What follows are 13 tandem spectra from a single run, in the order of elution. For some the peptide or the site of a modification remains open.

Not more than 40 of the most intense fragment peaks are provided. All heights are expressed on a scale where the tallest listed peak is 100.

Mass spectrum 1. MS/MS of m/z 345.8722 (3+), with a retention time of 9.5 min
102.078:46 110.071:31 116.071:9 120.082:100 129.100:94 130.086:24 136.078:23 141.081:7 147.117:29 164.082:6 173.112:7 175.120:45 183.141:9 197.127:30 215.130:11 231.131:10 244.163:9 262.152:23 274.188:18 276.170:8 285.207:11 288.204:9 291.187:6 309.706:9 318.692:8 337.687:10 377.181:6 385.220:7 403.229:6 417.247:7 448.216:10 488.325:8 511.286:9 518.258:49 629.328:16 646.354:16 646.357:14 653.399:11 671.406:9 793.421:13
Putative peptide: KFIKDEVR at M+1 50%; or KFIVVADSR at M+1 40%
More than one peptide fits the precursor and some of the fragments.
Peak identities for the leading candidate:
- y1, 175.120
- y2, 274.188
- y3, 403.229
- y4, 518.258
- y5, 646.354
- b2, 276.170
- y3-H2O, 385.220
- y5-NH3, 629.328
- imm(F), 120.082

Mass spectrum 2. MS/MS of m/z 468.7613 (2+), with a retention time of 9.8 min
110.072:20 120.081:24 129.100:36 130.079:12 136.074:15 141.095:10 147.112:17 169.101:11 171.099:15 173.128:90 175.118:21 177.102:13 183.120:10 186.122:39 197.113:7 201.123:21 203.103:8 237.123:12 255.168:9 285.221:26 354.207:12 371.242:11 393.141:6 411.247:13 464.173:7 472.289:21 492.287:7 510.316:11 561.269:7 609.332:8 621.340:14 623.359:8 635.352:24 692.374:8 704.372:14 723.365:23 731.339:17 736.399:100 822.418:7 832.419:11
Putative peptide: SITYTPVR 99%
Share of listed intensity explained: 41%
Peak identities:
- y1, 175.118
- y3, 371.242
- y4, 472.289
- y5, 635.352
- y6, 736.399
- b2, 201.123
- a2, 173.128
- imm(Y), 136.074

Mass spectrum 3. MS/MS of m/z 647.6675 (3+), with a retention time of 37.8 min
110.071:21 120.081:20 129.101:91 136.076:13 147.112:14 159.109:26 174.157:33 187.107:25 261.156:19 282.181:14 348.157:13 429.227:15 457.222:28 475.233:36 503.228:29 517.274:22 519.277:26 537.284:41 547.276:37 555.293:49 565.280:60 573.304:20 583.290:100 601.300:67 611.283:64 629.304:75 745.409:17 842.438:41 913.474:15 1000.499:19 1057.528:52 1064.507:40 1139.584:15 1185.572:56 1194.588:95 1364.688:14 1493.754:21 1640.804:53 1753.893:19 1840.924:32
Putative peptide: VSIFEAVHGSAPDIAGQNK at M+1 99%
Share of listed intensity explained: 40%
Peak identities:
- y1, 147.112
- y2, 261.156
- y5, 517.274
- y8, 842.438
- y9, 913.474
- y10, 1000.499
- y11, 1057.528
- y12, 1194.588
- y14, 1364.688
- y16, 1640.804
- y17, 1753.893
- y18, 1840.924
- b2, 187.107
- y1-H2O, 129.101
- b3-H2O, 282.181
- internal FEA, 348.157
- imm(H), 110.071
- imm(F), 120.081

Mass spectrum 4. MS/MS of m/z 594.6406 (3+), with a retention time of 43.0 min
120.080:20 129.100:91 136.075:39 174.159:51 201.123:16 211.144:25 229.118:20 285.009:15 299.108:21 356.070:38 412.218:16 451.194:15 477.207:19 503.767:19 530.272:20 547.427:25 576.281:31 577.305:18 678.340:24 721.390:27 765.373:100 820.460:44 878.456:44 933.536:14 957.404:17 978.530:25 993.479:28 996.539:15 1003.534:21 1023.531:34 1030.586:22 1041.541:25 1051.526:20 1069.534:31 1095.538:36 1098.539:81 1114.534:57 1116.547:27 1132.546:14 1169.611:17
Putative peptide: AGYSLPSNIISTSDVTR at M+1 90%
Share of listed intensity explained: 18%
Peak identities:
- y5, 577.305
- y6, 678.340
- y7, 765.373
- y8, 878.456
- imm(Y), 136.075

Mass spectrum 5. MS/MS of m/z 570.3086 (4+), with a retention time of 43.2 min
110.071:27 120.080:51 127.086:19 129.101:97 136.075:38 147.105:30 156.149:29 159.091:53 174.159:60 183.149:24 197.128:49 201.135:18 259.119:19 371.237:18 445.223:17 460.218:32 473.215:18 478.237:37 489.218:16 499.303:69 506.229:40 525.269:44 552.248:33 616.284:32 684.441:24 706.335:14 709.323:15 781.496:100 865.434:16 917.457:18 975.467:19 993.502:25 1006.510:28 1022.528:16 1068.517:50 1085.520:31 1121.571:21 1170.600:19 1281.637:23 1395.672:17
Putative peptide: VFEHLHATAFQNTPLSLPVR at M+1 90%
Share of listed intensity explained: 25%
Peak identities:
- y3, 371.237
- y6, 684.441
- y7, 781.496
- b9, 1006.510
- b11, 1281.637
- b12, 1395.672
- b8-H2O, 917.457
- b18-H2O++, 993.502
- imm(H), 110.071
- imm(F), 120.080

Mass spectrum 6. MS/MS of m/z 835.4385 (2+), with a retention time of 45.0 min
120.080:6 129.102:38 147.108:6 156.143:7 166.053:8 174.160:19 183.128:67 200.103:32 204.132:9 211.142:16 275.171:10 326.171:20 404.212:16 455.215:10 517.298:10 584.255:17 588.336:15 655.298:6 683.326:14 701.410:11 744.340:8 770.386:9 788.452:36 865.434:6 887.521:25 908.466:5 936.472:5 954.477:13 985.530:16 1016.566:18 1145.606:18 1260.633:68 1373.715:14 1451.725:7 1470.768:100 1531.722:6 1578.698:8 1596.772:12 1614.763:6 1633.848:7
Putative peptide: AQPIDEEVSLAIE[Methyl]GGK 45%
Peak identities:
- y2, 204.132
- y4, 404.212
- y5, 517.298
- y6, 588.336
- y8, 788.452
- y9, 887.521
- y10, 1016.566
- y11, 1145.606
- y12, 1260.633
- y13, 1373.715
- y14, 1470.768
- b2, 200.103
- y1-H2O, 129.102
- internal PI, 211.142
- internal PID, 326.171
- internal PIDE, 455.215
- internal PIDEE, 584.255
- internal PIDEEV, 683.326

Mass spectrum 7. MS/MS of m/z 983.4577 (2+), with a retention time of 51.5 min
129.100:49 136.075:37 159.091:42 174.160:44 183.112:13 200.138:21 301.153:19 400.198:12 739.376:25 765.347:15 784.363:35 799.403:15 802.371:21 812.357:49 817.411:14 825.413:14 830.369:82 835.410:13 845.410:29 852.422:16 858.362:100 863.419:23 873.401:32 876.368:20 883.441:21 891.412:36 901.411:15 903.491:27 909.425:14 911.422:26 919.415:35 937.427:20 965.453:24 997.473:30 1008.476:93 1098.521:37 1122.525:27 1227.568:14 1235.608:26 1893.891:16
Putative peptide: WGGNWELNPGDGAFYGPK at M+1 80%
Peak identities:
- y7, 739.376
- y9, 911.422
- y10, 1008.476
- y11, 1122.525
- y12, 1235.608
- imm(Y), 136.075
- imm(W), 159.091

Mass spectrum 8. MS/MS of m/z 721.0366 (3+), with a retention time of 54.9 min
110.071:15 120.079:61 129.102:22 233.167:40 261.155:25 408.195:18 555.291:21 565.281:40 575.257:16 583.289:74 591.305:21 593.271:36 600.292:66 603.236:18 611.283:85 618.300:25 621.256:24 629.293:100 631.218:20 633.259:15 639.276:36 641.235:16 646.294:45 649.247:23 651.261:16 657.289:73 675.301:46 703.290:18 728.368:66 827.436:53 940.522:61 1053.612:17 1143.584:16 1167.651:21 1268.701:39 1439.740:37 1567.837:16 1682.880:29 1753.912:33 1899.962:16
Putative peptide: FLM[Oxidation]AN[Deamidated]GELTNILVHTDVTR 90%
Share of listed intensity explained: 37%
Peak identities:
- y5, 591.305
- y6, 728.368
- y7, 827.436
- y8, 940.522
- y9, 1053.612
- y10, 1167.651
- y11, 1268.701
- y14, 1567.837
- y15, 1682.880
- y16, 1753.912
- b2, 261.155
- b3, 408.195
- b6-H2O, 633.259
- a2, 233.167
- imm(H), 110.071
- imm(F), 120.079

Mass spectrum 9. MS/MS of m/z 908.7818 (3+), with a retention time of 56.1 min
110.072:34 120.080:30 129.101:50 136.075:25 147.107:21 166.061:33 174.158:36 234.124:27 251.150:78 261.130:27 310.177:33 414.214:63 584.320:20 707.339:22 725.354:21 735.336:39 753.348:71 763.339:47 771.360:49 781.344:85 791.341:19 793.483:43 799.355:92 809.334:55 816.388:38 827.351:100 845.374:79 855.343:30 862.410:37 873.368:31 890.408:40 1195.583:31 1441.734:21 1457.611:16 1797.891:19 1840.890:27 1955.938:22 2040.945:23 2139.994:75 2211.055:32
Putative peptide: IHYVAPSNGAWGEHEIDYIFIYK at M+2 40%; or IHYVAPSN[Deamidated]GAWGEHEIDYIFIYK at M+1 20%
The extra dalton could be deamidation or an isotope peak.
Peak identities for the leading candidate:
- y2, 310.177
- y15, 1840.890
- b2, 251.150
- b3, 414.214
- b5, 584.320
- y1-H2O, 129.101
- imm(H), 110.072
- imm(F), 120.080
- imm(Y), 136.075

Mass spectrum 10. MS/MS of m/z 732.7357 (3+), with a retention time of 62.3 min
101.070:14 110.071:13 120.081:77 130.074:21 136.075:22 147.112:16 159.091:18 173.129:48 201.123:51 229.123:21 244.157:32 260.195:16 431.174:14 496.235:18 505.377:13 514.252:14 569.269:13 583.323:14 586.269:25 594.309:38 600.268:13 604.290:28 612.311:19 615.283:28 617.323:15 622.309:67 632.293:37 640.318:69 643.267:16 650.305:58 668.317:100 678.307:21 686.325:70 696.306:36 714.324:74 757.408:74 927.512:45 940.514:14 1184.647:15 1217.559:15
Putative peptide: TVVEPVTWVGTVGIPTDSIPK at M+1 75%
Peak identities:
- y1, 147.112
- y7, 757.408
- y9, 927.512
- y12, 1184.647
- b2, 201.123
- a2, 173.129
- internal PTDSI, 514.252
- internal PVTWV, 583.323
- imm(W), 159.091

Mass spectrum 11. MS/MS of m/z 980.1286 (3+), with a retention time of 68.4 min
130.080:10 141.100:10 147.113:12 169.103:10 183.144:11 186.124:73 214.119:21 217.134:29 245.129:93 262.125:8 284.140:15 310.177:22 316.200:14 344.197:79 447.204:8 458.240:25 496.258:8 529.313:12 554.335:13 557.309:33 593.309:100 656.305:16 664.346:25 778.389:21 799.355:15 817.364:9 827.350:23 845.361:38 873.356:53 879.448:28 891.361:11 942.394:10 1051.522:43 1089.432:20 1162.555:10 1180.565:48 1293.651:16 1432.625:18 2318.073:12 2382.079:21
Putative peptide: NVPFVPISGWN[Deamidated]GDNM[Oxidation]IEATTNAPWYK 50%; or NVPFVP[Oxidation]ISGWN[Deamidated]GDNMIEATTNAPWYK 20%; or NVPFVPISGW[Oxidation]N[Deamidated]GDNMIEATTNAPWYK 10%; or NVPFVPISGWNGDN[Deamidated]M[Oxidation]IEATTNAPWYK 10%
Localization is not certain.
Peak identities for the leading candidate:
- y1, 147.113
- y2, 310.177
- y3, 496.258
- y4, 593.309
- y5, 664.346
- y6, 778.389
- y9, 1051.522
- y10, 1180.565
- y11, 1293.651
- y21, 2382.079
- b2, 214.119
- b4, 458.240
- b5, 557.309
- y10-H2O, 1162.555
- y21-CH4SO, 2318.073
- a2, 186.124
- a5, 529.313
- internal PF-CO, 217.134
- internal PF, 245.129
- internal PW, 284.140
- internal VPF, 344.197
- internal PWY, 447.204
- internal PFVPI, 554.335
- internal PISGWN[Deamidated], 656.305

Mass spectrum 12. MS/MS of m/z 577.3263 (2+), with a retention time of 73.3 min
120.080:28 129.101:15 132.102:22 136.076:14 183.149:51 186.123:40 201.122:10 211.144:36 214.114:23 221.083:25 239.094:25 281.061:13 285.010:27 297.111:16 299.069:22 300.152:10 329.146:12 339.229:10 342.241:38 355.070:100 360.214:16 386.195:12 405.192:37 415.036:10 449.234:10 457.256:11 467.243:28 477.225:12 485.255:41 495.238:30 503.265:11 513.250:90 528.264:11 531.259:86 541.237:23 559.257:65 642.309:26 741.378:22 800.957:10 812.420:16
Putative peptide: NVDLAEVAPIL 99%
Share of listed intensity explained: 16%
Peak identities:
- y1, 132.102
- y3, 342.241
- b3, 329.146
- b6, 642.309
- b7, 741.378
- b8, 812.420
- a2, 186.123

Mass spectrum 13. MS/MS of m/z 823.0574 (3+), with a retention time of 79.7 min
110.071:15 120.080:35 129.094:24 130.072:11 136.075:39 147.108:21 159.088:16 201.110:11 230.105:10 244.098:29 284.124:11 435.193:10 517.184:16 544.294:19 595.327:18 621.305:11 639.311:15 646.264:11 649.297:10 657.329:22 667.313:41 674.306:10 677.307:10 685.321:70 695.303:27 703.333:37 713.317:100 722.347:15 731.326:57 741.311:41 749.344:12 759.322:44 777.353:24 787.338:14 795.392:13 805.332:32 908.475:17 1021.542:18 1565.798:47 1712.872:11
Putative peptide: DGAM[Oxidation]FTNFPFYHLIETEAFAK at M+2 90%
Share of listed intensity explained: 18%
Peak identities:
- y7, 795.392
- y8, 908.475
- y13, 1565.798
- y14, 1712.872
- imm(H), 110.071
- imm(F), 120.080
- imm(Y), 136.075

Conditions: The peptides result from digestion with trypsin.